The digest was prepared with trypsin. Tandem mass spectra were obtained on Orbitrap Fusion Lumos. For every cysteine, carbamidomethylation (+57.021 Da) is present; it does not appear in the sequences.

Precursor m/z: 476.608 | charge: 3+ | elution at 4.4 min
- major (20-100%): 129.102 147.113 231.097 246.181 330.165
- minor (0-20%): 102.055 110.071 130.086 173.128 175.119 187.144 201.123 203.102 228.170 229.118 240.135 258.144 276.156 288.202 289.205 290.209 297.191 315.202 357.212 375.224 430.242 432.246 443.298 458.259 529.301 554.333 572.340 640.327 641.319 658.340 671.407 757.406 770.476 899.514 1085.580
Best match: KTLDAEVVEKPAK (99%)
Mods: none
Cleavages seen: 9 of 12
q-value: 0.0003
Explained peaks: 102.055 immonium E; 129.102 y1-H2O; 130.086 y1-NH3; 147.113 y1; 201.123 y2-NH3; 297.191 y3-H2O; 315.202 y3; 330.165 int. TLD; 357.212 int. VEK; 443.298 y4; 458.259 b4; 529.301 b5; 554.333 y5-H2O; 572.340 y5; 640.327 b6-H2O; 641.319 b6-NH3; 658.340 b6; 671.407 y6; 757.406 b7; 770.476 y7; 899.514 y8; 1085.580 y10